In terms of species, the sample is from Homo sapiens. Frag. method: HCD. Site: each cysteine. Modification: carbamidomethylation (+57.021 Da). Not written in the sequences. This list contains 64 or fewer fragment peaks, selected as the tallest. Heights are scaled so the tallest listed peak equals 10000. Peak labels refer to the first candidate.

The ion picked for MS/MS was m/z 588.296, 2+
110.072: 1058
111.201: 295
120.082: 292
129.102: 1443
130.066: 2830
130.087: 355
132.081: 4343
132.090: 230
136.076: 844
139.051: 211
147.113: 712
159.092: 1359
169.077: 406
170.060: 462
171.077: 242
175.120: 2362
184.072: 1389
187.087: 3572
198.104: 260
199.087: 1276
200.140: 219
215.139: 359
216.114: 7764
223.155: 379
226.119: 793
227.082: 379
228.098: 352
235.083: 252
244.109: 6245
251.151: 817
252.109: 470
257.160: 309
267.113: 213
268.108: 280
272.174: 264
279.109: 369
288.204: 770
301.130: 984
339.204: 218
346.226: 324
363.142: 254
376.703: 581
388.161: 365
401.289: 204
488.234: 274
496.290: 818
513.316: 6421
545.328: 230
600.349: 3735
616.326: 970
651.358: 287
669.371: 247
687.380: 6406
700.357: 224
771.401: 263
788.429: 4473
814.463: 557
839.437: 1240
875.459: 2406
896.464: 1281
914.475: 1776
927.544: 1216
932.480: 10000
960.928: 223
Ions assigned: 175.12 [y1 +R] | 288.20 [y2 +L] | 513.32 [y4 +PQ] | 600.35 [y5 +S] | 687.38 [y6 +S] | 788.43 [y7 +T] | 875.46 [y8 +S] | 932.48 [y9 +G] | 244.11 [b2 +GW] | 301.13 [b3 +G] | 388.16 [b4 +S] | 496.29 [y4-17] | 669.37 [y6-18] | 771.40 [y7-17] | 914.48 [y9-18] | 216.11 [a2] | 226.12 [internal PQ] | 339.20 [internal PQL] | 159.09 [imm W]
ID: GWGSTSSPQLR
Conf.: very high, 99%
Other candidates: n/a
PTMs: none
Share of listed intensity explained: 64%
Protein: Kallikrein-11 (KLK11, Q9UBX7)
Protein's organism: Homo sapiens
Order not fixed by the main ion series: G1-W2, P8-Q9